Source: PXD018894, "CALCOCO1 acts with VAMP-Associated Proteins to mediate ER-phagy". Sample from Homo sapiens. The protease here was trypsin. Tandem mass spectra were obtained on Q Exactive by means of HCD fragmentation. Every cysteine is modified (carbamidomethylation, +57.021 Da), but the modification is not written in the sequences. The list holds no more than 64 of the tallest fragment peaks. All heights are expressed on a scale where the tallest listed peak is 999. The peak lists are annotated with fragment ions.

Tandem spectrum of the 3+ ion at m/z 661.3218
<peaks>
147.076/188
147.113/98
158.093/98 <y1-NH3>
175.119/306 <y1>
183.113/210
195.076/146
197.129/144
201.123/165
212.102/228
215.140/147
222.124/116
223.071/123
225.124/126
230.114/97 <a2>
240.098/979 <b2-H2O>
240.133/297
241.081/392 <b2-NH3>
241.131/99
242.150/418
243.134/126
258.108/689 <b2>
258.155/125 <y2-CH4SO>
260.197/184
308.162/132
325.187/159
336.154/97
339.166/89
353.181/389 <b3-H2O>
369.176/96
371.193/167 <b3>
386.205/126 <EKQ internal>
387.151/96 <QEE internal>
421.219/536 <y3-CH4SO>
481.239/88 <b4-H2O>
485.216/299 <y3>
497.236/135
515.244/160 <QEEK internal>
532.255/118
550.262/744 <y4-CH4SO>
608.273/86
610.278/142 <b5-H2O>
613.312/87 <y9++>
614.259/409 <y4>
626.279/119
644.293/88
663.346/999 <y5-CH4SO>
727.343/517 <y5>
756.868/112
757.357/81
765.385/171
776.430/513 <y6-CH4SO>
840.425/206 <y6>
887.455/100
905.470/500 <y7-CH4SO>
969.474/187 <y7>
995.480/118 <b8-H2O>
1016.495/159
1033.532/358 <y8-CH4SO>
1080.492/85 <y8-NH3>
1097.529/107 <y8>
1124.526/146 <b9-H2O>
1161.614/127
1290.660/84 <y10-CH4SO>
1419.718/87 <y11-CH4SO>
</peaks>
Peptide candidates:
1. EQLQEEKQELLEYM(+15.99)R	99%
PTMs: oxidation on M14
Chemical formula: C84H136N22O31S
Precursor mass error: -1.4 ppm
Cleavages seen: 10 of 14
Source protein: Calcium-binding and coiled-coil domain-containing protein 1 (CALCOCO1, Q9P1Z2)
Protein positions: 487-501
Species: Homo sapiens